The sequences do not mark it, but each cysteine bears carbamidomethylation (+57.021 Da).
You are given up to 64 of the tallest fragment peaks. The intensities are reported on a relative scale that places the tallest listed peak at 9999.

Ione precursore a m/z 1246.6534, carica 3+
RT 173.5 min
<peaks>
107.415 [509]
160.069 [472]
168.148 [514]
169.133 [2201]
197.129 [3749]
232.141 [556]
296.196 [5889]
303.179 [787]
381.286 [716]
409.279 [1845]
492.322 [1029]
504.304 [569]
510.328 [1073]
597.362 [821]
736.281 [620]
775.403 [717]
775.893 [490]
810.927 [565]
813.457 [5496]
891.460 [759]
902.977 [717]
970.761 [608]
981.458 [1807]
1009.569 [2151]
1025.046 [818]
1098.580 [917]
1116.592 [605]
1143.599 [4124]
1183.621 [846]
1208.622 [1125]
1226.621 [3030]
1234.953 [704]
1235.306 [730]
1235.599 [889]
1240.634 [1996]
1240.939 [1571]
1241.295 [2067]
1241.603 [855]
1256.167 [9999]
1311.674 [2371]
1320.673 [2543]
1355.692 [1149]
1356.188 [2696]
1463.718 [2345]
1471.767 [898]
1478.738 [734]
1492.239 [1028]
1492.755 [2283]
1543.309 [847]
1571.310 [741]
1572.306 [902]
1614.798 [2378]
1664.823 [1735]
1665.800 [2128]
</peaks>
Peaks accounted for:
ion	m/z
y2 +GR	232.141
y3 +A	303.179
y9	813.457
y11 +PV	1009.569
y13 +SS	1183.621
y17(2+)	775.403
y18(2+) +A	810.927
y20(2+) +AL	902.977
y25(2+)	1143.599
y27(2+) +PQ	1256.167
y29(2+) +AQ	1355.692
y36(2+)	1664.823
b2 +PV	197.129
b3 +V	296.196
b4 +L	409.279
b5 +T	510.328
b6 +S	597.362
b12	1098.580
b13 +Q	1226.621
y28-NH3(2+)	1311.674
b5-H2O	492.322
b13-H2O	1208.622
b29-NH3(2+)	1356.188
a2	169.133
a4	381.286
precursor-NH3(3+)	1240.634
Sequence: PVVLTSGTGSQAQPQPAANQALAAGTHSSPVPGSIGVAGR as its M+1 isotope (85%)
Elemental formula: C159H262N50O54; Monoisotopic mass: 3735.9292 Da; Organism: Homo sapiens; Neutral mass: 3736.938 Da (M+1 peak); Stretches of unproven order: P1-V2, G7-Q11, P14-Q15, P16-Q20, A21-L22, A24-H27, P30-V31, P32-V37, G39-R40

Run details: Taxonomy: Homo sapiens. Sample details: material: cell line; strain: A2780CP70. MS2 fragmentation method: HCD.